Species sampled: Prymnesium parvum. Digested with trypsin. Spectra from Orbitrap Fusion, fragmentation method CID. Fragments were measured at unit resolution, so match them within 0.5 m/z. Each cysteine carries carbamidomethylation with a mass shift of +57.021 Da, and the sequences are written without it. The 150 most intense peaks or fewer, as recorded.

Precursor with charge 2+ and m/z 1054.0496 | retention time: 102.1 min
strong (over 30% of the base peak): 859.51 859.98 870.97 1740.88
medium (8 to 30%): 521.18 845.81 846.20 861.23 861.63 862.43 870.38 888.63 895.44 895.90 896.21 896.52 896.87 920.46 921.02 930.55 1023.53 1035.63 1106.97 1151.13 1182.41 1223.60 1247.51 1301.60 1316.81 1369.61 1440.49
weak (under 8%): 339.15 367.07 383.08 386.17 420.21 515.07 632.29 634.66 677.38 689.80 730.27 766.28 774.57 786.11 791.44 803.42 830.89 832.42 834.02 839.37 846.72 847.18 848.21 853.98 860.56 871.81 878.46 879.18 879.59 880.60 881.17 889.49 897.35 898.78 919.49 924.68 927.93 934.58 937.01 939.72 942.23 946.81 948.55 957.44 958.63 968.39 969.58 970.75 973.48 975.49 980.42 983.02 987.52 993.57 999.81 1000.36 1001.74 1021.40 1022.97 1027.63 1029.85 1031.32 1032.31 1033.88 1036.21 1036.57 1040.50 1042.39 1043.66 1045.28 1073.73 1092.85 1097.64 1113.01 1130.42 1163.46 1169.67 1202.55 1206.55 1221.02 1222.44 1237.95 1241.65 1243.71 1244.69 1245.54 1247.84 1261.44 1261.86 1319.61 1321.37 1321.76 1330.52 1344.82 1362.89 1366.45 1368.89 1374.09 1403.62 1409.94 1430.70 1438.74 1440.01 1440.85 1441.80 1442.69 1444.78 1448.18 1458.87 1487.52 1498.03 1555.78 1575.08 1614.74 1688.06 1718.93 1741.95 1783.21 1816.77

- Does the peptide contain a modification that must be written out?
  Nope.

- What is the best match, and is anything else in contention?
  GPLVPGQQQQVLAELESDAK - very high

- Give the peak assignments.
  420.21 = y4, 791.44 = y7, 862.43 = y8, 975.49 = y9, 1202.55 = y11, 1458.87 = y13, 1740.88 = y16, 870.97 = y16++, 920.46 = y17++, 521.18 = b6, 1316.81 = b13, 1688.06 = b16, 632.29 = b7-NH3, 888.63 = b9-NH3, 339.15 = a4, 889.49 = b9-NH3 iso1, 1741.95 = y16 iso1

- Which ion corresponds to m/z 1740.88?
  That's y16 at m/z 1740.88, in other words the last 16 residues (PGQQQQVLAELESDAK), charge 1+.

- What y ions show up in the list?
  y4, y7, y8, y9, y11, y13, y16 and y17.

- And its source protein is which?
  CCR4-NOT transcription complex subunit 11 (AB1Y20_019460, A0AB34JSM8), residues 255 to 274.